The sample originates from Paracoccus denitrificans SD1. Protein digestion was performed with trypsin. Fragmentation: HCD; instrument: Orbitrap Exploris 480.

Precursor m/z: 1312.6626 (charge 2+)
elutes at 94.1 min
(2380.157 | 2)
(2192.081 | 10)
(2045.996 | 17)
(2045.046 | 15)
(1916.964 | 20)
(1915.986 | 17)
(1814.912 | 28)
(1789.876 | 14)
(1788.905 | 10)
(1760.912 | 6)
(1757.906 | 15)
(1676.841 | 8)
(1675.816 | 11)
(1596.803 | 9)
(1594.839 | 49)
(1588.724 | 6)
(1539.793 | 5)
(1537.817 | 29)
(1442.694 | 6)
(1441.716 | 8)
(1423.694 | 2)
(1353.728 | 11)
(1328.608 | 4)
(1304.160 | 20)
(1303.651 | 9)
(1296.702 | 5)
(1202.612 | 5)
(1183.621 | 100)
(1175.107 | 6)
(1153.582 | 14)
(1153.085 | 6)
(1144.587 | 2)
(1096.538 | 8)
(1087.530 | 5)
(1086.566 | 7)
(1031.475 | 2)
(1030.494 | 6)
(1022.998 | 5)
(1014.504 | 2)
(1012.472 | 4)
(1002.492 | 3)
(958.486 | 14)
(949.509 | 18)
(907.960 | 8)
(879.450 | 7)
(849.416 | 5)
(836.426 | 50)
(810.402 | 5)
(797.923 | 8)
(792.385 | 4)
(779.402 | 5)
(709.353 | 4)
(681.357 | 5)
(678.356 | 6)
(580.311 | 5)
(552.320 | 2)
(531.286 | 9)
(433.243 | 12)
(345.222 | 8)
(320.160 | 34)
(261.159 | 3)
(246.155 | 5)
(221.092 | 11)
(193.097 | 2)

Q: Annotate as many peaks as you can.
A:
mz,ion
1183.621,y_11
836.426,y_8
1594.839,y_16
320.160,b_3
1537.817,y_15
1814.912,y_18
1304.160,precursor-NH3 2+
949.509,y_9
1915.986,y_19
1757.906,y_17
1153.582,y_22 2+ iso1
958.486,y_19 2+
433.243,b_4
1353.728,y_13
1675.816,b_16
221.092,b_2
1788.905,b_17
2192.081,y_21
1303.651,precursor-H2O 2+
531.286,y_5
1441.716,b_14
345.222,y_3
907.960,y_18 2+
797.923,y_16 2+
1096.538,y_21 2+
879.450,y_17 2+
1086.566,y_10
678.356,y_6
1030.494,b_9
1153.085,y_22 2+
810.402,b_7
246.155,y_2
1296.702,y_12
1022.998,y_20 2+
849.416,b_8-H2O
580.311,b_5
681.357,a_6
1202.612,y_23 2+
779.402,y_7
1328.608,b_13
792.385,b_7-H2O
1012.472,b_9-H2O
709.353,b_6
1002.492,a_9
261.159,LF internal
552.320,a_5
1423.694,b_14-H2O
1144.587,y_22-NH3 2+
1014.504,y_20-NH3 2+
193.097,a_2

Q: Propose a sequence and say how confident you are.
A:
* GYVLFETGYGPSGLPHIGTFGEVAR: 0.99

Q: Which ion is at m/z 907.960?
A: m/z 907.960 is labelled y_18 2+, which refers to the last 18 residues (GYGPSGLPHIGTFGEVAR), charge 2+.

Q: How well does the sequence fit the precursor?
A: We calculate m/z 1312.6608, so the error is +1.4 ppm.

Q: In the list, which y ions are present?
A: y2, y3, y5, y6, y7, y8, y9, y10, y11, y12, y13, y15, y16, y17, y18, y19, y20, y21, y22 and y23.

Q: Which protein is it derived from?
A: Lysine--tRNA ligase (lysS, A1B1N2), residues 34 to 58.